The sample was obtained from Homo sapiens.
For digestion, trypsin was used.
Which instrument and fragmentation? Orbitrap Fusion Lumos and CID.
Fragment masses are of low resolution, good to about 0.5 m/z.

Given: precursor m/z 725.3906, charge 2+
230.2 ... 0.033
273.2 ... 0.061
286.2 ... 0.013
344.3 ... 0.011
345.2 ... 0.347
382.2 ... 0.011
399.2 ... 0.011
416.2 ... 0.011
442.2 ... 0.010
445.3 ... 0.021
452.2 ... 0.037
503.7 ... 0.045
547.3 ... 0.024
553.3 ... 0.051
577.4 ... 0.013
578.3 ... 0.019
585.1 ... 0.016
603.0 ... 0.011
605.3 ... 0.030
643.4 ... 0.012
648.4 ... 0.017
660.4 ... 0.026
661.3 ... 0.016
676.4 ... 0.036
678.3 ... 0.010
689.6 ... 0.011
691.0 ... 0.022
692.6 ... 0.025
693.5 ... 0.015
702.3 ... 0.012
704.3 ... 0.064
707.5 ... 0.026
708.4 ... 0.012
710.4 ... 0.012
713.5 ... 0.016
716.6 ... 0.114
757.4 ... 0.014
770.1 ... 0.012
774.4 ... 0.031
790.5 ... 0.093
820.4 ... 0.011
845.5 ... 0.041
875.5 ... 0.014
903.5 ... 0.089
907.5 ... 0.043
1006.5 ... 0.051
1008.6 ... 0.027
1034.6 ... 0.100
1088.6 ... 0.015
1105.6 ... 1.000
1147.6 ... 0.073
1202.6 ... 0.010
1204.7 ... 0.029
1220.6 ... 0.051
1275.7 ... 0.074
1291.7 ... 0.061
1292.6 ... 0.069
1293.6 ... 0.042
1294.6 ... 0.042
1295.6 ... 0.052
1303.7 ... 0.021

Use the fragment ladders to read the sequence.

Precursor at m/z 725.3906 and 2+, hence neutral mass 1448.767 Da.

y ladder as read from the C-terminus, with water plus a proton (19.018) as the base:
y 416.2: +397.2 = an open gap
y 547.3: +131.1 = M
y 660.4: +113.1 = L/I
y 774.4: +114.0 = N
y 845.5: +71.1 = A
y 1008.6: +163.1 = Y
y 1105.6: +97.0 = P
Last y -> MH+ (whole peptide): 344.2 = D with the terminal +229.16

Start at 1.007 (a proton) and follow the b series from the N-terminus:
b1 345.2: +344.2 = D with the terminal +229.16
b3 605.3: +260.1 = a gap, perhaps E + M, or F + L/I, or L/I + M(+15.99), or P + Y
b4 676.4: +71.1 = A
b5 790.5: +114.1 = N
b6 903.5: +113.0 = L/I
b7 1034.6: +131.1 = M
b8 1147.6: +113.0 = L/I
b9 1275.7: +128.1 = Q
From: last b ion; to: whole peptide (MH+ - H2O); difference: 156.1 = R

The peptide that matches is [+229.1629]-DPYANLMLQR, with a calculated mass of 1448.765 Da. Caveat: nothing in these steps tells L from I.

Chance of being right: 0.99
Fragment ions: 416.2 y3; 547.3 y4; 660.4 y5; 774.4 y6; 845.5 y7; 1008.6 y8; 1105.6 y9; 553.3 y9^2; 345.2 b1; 605.3 b3; 676.4 b4; 790.5 b5; 903.5 b6; 1034.6 b7; 1147.6 b8; 1275.7 b9; 1006.5 a7; 716.6 parent-18^2